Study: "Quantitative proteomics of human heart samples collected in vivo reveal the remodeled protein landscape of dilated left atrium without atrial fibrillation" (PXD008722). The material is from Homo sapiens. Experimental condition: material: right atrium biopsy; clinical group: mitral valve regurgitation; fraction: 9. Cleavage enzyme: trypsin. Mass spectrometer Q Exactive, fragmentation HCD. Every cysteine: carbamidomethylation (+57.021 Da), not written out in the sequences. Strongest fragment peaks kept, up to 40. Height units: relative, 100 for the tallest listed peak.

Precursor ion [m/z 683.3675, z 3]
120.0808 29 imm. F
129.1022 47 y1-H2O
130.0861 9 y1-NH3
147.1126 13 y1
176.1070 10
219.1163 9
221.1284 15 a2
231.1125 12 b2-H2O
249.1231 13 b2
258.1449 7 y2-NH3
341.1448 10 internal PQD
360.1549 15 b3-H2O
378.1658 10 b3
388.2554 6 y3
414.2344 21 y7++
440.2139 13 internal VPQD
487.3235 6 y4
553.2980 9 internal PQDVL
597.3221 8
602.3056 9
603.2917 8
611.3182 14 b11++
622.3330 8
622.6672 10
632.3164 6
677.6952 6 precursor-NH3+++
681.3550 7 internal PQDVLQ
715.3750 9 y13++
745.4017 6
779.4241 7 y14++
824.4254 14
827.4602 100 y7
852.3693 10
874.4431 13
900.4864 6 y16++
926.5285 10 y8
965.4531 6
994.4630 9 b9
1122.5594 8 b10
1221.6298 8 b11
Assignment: FTELKGTGCKVPQDVLQK
P(correct): 99%
Molecular formula: C90H150N24O28S
Calculated mass: 2047.0772 Da
Mass error: +1.7 ppm
Backbone bonds with an ion: 10 of 17
Protein: Selenide, water dikinase 1 (SEPHS1, P49903)
Residues: 23-40
Taxon: Homo sapiens
Residues the ladder does not order: F1-T2, G6-C9, P12-D14, L16-Q17